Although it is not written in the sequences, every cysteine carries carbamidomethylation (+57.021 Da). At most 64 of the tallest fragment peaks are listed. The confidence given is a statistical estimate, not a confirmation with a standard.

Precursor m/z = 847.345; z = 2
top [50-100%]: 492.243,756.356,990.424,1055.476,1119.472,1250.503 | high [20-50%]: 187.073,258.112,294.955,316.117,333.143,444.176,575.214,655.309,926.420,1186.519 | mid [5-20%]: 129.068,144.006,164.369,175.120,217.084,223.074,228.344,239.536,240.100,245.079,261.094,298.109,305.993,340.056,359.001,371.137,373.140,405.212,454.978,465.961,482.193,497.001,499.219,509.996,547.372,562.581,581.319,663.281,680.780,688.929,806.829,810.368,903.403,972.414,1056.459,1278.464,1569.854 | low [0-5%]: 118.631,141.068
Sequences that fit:
  ADEQMESM[+15.9949]TYSTER | high, 99%
Theoretical neutral mass: 1692.6607 Da
Share of listed intensity explained: 70%
Backbone bonds with an ion: 11 of 13
Measured neutral mass: 1692.675 Da
Order not fixed by the main ion series: A1-D2, T12-E13
Labelled peaks: y1 at 175.120; b2 at 187.073; ES internal at 217.084; EQ-18 internal at 240.100; DE internal at 245.079; EQ internal at 258.112; ME internal at 261.094; b3-18 at 298.109; b3 at 316.117; DEQ internal at 373.140; y3 at 405.212; b4 at 444.176; y4 at 492.243; b5 at 575.214; y5 at 655.309; y11-18^2 at 680.780; y6 at 756.356; y7 at 903.403; y8-18 at 972.414; y8 at 990.424; y9-64 at 1055.476; y9 at 1119.472; y10-64 at 1186.519; y10 at 1250.503

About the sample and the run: The sample is from Homo sapiens. Enzymatic digestion was performed using trypsin. MS/MS fragmentation: HCD.